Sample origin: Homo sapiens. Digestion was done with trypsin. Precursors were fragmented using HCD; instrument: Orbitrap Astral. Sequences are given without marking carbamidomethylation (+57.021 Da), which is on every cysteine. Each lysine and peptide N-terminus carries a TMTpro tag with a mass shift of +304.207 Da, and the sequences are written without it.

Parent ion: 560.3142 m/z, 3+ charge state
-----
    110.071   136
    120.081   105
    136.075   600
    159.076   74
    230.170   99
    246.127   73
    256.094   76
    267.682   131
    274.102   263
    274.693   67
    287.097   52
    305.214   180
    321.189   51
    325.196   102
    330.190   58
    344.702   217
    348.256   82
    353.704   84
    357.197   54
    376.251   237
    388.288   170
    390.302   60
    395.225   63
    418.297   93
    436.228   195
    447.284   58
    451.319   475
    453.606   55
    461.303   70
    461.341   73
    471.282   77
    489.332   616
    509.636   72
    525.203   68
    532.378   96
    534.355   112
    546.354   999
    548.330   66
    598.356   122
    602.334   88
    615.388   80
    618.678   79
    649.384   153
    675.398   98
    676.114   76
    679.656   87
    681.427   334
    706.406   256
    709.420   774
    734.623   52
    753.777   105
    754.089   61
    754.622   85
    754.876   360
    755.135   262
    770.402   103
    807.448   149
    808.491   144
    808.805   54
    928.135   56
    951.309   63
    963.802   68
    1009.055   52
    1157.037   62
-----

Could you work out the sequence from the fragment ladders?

The neutral mass calculated from the precursor m/z 560.3142 and charge 3+ is 1677.921 Da.

The y series is read from the C-terminus and starts from water plus a proton (19.018):
y1 451.319: +432.301 = K(+304.21)
y2 598.356: +147.037 = M(+15.99)
y4 770.402: +172.046 = a gap that fits D + G (order open)
MH+ minus the last y ion: 908.53 = an unread stretch

Stepping through the b ions from the N-terminus, beginning from a proton (1.007):
b1 376.251: +375.244 = A with the terminal +304.21
b2 489.332: +113.081 = L/I
b3 546.354: +57.022 = G
b4 709.420: +163.066 = Y
b5 808.491: +99.071 = V

b 808.491 plus y 770.402 differs from the neutral mass plus two protons by 101.04 = T

Result: ALGYVT[172.046]M(ox)K, incomplete where a mass is shown. L = Leu or Ile.

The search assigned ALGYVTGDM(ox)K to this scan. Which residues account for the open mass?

172.046 Da is GD, whose residues add up to 172.048.
Calculated mass 1677.926 Da; observed 1677.921 Da.

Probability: 0.99
Identified fragments: 136.075 = imm. Y, 159.076 = internal-TG, 256.094 = internal-TGD-H2O, 274.102 = internal-TGD, 305.214 = whole tag, 325.196 = y3-CH4SO++, 348.256 = a1, 357.197 = y3++, 376.251 = b1, 436.228 = y5++, 451.319 = y1, 461.341 = a2, 489.332 = b2, 534.355 = y2-CH4SO, 546.354 = b3, 598.356 = y2, 649.384 = y3-CH4SO, 681.427 = a4, 706.406 = y4-CH4SO, 709.420 = b4, 770.402 = y4, 807.448 = y5-CH4SO, 808.491 = b5